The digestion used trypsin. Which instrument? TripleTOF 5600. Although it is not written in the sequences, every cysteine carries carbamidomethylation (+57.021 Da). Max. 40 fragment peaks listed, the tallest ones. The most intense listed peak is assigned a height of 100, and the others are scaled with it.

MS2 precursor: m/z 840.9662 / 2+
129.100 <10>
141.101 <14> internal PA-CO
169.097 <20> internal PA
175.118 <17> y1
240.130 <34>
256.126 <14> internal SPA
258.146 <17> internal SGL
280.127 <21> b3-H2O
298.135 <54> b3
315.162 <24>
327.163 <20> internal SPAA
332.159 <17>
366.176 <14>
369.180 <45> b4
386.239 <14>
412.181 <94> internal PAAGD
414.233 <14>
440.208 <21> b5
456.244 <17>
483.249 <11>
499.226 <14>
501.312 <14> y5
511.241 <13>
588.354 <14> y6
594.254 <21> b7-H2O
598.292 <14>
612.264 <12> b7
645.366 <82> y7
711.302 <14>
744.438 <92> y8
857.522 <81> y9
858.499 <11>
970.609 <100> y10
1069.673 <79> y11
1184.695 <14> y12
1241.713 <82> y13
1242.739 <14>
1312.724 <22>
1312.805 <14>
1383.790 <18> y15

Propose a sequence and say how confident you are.
1. (+42.01)-ASPAAGDVLIVGSGLVGR (high)

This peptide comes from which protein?
Lambda-crystallin (CRYL1, P14755), residues 2 to 19.